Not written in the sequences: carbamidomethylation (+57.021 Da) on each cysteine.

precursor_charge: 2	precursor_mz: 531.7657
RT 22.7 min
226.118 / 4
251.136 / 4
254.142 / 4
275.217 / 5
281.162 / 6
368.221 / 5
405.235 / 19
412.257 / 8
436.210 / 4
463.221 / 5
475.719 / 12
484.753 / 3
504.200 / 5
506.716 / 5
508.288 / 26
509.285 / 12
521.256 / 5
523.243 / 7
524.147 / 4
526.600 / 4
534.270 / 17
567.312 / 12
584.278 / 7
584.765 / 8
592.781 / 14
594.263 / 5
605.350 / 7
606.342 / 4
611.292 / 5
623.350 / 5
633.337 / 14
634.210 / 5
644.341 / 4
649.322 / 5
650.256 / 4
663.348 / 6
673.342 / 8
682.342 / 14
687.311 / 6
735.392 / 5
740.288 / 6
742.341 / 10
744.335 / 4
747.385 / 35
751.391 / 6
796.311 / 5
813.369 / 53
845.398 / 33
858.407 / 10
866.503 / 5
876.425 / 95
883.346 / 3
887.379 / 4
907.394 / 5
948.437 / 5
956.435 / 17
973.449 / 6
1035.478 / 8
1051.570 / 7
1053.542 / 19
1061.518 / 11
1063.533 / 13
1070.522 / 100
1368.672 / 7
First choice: SVENVEVMR
Assignment confidence: near certain, 99%
Molecular formula: C43H75N13O16S
Error: -0.7 ppm
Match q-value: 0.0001
Stretches of unproven order: S1-V2, V7-R9
Interpreted peaks: 405.235 is y3 | 534.270 is y4 | 633.337 is y5 | 747.385 is y6 | 876.425 is y7 | 858.407 is y7-18 | 523.243 is precursor-17^2+
Further peaks fit a co-eluting peptide: QVALNPQYDYEKK/3 at m/z 532.61, with 412.257 is b4 | 567.312 is y4 | 623.350 is b6 | 682.342 is y5 | 1070.522 is y8 | 1368.672 is y11

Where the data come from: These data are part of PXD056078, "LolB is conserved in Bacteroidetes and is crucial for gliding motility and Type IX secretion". The sample under study is from Flavobacterium johnsoniae. Enzyme: trypsin. Instrument of acquisition: timsTOF Pro.